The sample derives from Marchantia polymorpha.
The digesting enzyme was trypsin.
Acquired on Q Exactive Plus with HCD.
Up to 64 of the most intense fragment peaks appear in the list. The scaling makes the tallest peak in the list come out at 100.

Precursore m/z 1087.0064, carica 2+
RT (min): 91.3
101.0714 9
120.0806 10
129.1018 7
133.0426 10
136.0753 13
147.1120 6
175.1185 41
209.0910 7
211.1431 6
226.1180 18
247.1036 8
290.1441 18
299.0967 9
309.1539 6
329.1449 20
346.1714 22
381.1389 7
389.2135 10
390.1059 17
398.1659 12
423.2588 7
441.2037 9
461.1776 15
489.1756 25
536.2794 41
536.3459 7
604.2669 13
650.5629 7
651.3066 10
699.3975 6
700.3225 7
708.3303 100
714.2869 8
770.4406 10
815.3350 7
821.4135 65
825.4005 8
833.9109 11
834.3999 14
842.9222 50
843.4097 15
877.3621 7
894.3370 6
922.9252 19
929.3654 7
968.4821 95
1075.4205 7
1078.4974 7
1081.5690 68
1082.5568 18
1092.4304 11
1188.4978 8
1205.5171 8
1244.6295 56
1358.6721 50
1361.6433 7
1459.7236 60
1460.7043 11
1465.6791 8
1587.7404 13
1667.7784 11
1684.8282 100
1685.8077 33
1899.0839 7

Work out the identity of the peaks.
m/z 175.1185: y1 +R
m/z 290.1441: y2 +D
m/z 389.2135: y3 +V
m/z 536.2794: y4 +F
m/z 651.3066: y5 +D
m/z 708.3303: y6 +G
m/z 821.4135: y7 +L
m/z 968.4821: y8 +F
m/z 1081.5690: y9 +L
m/z 1244.6295: y10 +Y
m/z 1358.6721: y11 +N
m/z 1459.7236: y12 +T
m/z 1684.8282: y14 +PQ
m/z 842.9222: y14^2
m/z 922.9252: y15^2 +C[+57.0215]
m/z 329.1449: b4
m/z 489.1756: b5 +C[+57.0215]
m/z 714.2869: b7 +PQ
m/z 815.3350: b8 +T
m/z 929.3654: b9 +N
m/z 1092.4304: b10 +Y
m/z 1205.5171: b11 +L
m/z 1465.6791: b13 +FL
m/z 833.9109: y14-18^2
m/z 834.3999: y14-17^2
m/z 1075.4205: b10-17
m/z 1188.4978: b11-17
m/z 129.1018: a2
m/z 461.1776: a5
m/z 1078.4974: parent-17^2
m/z 226.1180: internal-PQ
m/z 390.1059: internal-GGDC[+57.0215]
m/z 604.2669: internal-PQTNY
m/z 101.0714: imm(Q)
m/z 120.0806: imm(F)
m/z 133.0426: imm(C(cam))
m/z 136.0753: imm(Y)

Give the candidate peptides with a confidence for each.
1. VGGDC[+57.0215]PQTNYLFLGDFVDR (99%)

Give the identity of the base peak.
m/z 708.3303: y6, the last 6 residues (GDFVDR), charge 1+.

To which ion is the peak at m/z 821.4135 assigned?
The ion y7 gives the peak at m/z 821.4135; it corresponds to the last 7 residues (LGDFVDR), charge 1+.

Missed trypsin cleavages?
The peptide contains none.